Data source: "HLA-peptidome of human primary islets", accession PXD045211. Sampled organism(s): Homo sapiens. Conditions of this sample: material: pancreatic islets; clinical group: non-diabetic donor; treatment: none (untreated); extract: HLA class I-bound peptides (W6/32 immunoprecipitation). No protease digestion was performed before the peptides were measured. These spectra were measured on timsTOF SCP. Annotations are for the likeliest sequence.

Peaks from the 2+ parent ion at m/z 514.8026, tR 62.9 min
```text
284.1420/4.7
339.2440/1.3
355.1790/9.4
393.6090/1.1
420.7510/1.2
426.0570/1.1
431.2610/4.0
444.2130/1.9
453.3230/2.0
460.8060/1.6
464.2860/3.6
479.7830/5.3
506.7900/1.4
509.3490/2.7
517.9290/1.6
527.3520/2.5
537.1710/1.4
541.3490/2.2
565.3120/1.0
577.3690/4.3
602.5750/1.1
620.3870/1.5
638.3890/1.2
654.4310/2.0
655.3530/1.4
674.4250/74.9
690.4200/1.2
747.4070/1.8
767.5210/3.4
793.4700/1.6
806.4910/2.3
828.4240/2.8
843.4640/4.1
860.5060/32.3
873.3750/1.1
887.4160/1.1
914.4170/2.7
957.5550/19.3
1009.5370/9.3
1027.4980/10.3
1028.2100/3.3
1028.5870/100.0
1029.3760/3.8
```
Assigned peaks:
464.29  y4
577.37  y5 +L
674.43  y6 +P
860.51  y7 +W
957.56  y8 +P
355.18  b3 +APW
565.31  b5 +PL
806.49  b7 +KL
1028.59  parent
284.14  PW internal
339.24  PLK internal
509.35  PLKLG internal
Matches:
  APWPLKLGF [99%]
PTMs: none
Chemical formula: C53H77N11O10
Monoisotopic mass: 1027.5855 Da
Precursor mass error: +5.0 ppm
Bonds covered: 6 of 8
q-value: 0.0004
Source protein: Unconventional myosin-IXb (MYO9B, Q13459)
Protein positions: 1916-1924
Organism: Homo sapiens
Observed mass: 1027.591 Da
Order not fixed by the main ion series: K6-L7, G8-F9